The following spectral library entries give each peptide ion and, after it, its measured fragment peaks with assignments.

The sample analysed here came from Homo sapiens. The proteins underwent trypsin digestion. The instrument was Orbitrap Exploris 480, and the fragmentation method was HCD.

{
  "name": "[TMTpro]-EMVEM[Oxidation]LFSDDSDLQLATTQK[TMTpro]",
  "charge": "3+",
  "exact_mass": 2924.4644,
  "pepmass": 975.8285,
  "msms": [[110.071, 171], [110.194, 159], [120.081, 845, "F immonium"], [136.076, 285], [148.240, 177], [155.082, 225], [168.245, 193], [175.072, 185], [180.783, 164], [201.124, 179], [226.660, 194], [226.668, 554], [230.171, 241], [242.150, 297, "internal LQ"], [305.215, 627, "whole tag"], [310.512, 142], [339.954, 168], [364.210, 163], [388.289, 329], [406.263, 202, "a1+"], [408.247, 172], [434.258, 337, "b1+"], [451.320, 999, "y1+"], [455.566, 163], [470.725, 389], [538.352, 223], [565.297, 531, "b2+"], [579.378, 499, "y2+"], [634.338, 221], [664.367, 612, "b3+"], [680.426, 397, "y3+"], [706.369, 339], [732.421, 220], [781.474, 636, "y4+"], [793.409, 887, "b4+"], [852.513, 615, "y5+"], [876.446, 318, "b5-CH4SO+"], [940.445, 802, "b5+"], [989.529, 445, "b6-CH4SO+"], [1053.528, 475, "b6+"], [1200.599, 337, "b7+"], [1559.360, 187], [1712.905, 218], [2115.883, 234], [2385.562, 198], [2386.818, 213], [2387.578, 300], [2388.202, 373], [2469.002, 489], [2729.999, 205], [2805.062, 204]]
}
Est. probability: 99%

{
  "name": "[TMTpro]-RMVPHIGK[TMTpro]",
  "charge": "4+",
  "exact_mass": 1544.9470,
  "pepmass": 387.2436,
  "msms": [[110.071, 999, "H immonium"], [112.087, 49, "R-NH3 immonium"], [114.055, 27], [115.052, 26], [115.087, 53], [116.071, 28], [118.062, 26], [120.081, 107], [136.076, 24], [150.099, 25], [151.096, 23], [158.093, 38], [159.092, 232], [168.081, 31], [170.097, 23], [175.119, 166], [187.087, 22], [204.134, 36], [207.124, 77, "internal PH-CO"], [208.097, 35], [209.104, 39], [230.170, 77], [231.161, 114, "b1++"], [233.181, 30], [235.119, 53, "internal PH"], [241.076, 29], [278.128, 24], [279.179, 29], [282.684, 63], [296.681, 77, "b2++"], [299.852, 76], [304.211, 32], [304.231, 23], [305.215, 327, "whole tag"], [323.226, 33], [332.218, 126], [342.083, 42], [346.216, 144, "b3++"], [348.257, 34], [371.714, 23], [376.252, 39], [380.745, 47], [390.305, 76], [394.742, 159, "b4++"], [415.187, 57], [418.298, 237], [444.290, 34], [449.274, 245], [451.321, 70, "y1+"], [463.271, 140, "b5++"], [486.223, 102], [487.535, 25], [508.341, 395, "y2+"], [557.261, 66], [575.328, 43, "b2-NH3+"], [604.376, 60], [621.424, 26, "y3+"], [663.429, 35, "a3+"], [674.398, 54, "b3-NH3+"], [675.410, 32], [737.407, 35], [740.415, 23], [742.424, 45], [788.477, 37, "b4+"]]
}
Est. probability: 99%

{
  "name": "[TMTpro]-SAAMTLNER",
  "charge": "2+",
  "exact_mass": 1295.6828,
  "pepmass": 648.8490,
  "msms": [[112.087, 118, "R-NH3 immonium"], [115.087, 61], [116.071, 115], [158.093, 173, "y1-NH3+"], [175.119, 980, "y1+"], [187.144, 70], [216.098, 66], [228.134, 46], [230.170, 112], [233.096, 71], [233.181, 48], [244.093, 70], [269.124, 84], [287.135, 83, "y2-NH3+"], [304.133, 63, "internal AMT"], [304.162, 136, "y2+"], [305.214, 81, "whole tag"], [329.183, 45, "internal TLN"], [357.159, 50], [383.167, 58], [384.151, 99], [392.246, 124, "b1+"], [401.178, 253, "y3-NH3+"], [418.205, 86, "y3+"], [463.283, 152, "b2+"], [506.326, 47, "a3+"], [514.262, 44, "y4-NH3+"], [531.288, 119, "y4+"], [534.320, 432, "b3+"], [632.336, 85, "y5+"], [637.366, 45, "a4+"], [665.361, 290, "b4+"], [722.379, 56], [748.399, 141, "b5-H2O+"], [763.376, 89, "y6+"], [766.409, 279, "b5+"], [834.413, 99, "y7+"], [879.493, 52, "b6+"], [905.451, 132, "y8+"], [992.484, 92], [1049.504, 55], [1064.516, 46], [1067.528, 93], [1092.529, 64], [1095.538, 51], [1097.545, 55], [1098.546, 60], [1106.535, 52], [1117.542, 43], [1118.532, 160], [1119.531, 171], [1121.543, 99], [1122.544, 153], [1123.549, 168], [1124.549, 233], [1135.553, 446], [1136.553, 999], [1139.564, 651], [1140.568, 681], [1141.572, 955], [1165.550, 52], [1167.563, 50], [1169.566, 47], [1170.570, 55]]
}
Est. probability: 99%

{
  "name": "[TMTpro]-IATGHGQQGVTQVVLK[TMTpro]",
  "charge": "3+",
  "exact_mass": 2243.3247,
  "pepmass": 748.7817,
  "msms": [[110.071, 956, "H immonium"], [120.081, 67], [136.076, 85], [175.119, 104], [186.088, 139, "internal GQ"], [195.088, 93, "internal GH"], [230.114, 228, "internal TQ"], [230.170, 416], [232.177, 76], [233.181, 167], [240.135, 74], [305.215, 365, "whole tag"], [329.182, 142, "internal VTQ"], [368.193, 70], [373.728, 67], [376.253, 74], [378.738, 271], [388.288, 133], [390.304, 171, "a1+"], [392.736, 377, "b5++"], [407.249, 62], [418.299, 351, "b1+"], [419.258, 66], [421.246, 485, "b6++"], [428.251, 67, "internal VTQV"], [429.760, 455], [451.320, 999, "y1+"], [471.278, 307], [484.777, 62], [485.275, 576, "b7++"], [489.336, 216, "b2+"], [493.789, 218], [535.307, 131], [540.298, 84, "b8-H2O++"], [549.305, 452, "b8++"], [564.404, 931, "y2+"], [568.810, 104, "b9-H2O++"], [569.303, 157, "b9-NH3++"], [577.815, 883, "b9++"], [590.384, 241, "b3+"], [604.840, 123], [607.410, 63], [613.353, 281], [618.839, 69, "b10-NH3++"], [619.371, 69], [627.350, 254, "b10++"], [629.391, 75, "b4-H2O+"], [647.405, 781, "b4+"], [660.356, 95], [663.473, 775, "y3+"], [668.869, 309, "b11-H2O++"], [677.875, 119, "b11++"], [686.387, 98], [732.899, 91, "b12-H2O++"], [741.903, 118, "b12++"], [756.469, 256, "a5+"], [762.541, 298, "y4+"], [784.464, 339, "b5+"], [841.486, 201, "b6+"], [858.507, 68], [873.573, 75, "y5-NH3+"], [890.600, 117, "y5+"], [969.544, 153, "b7+"], [991.648, 206, "y6+"]]
}
Est. probability: 99%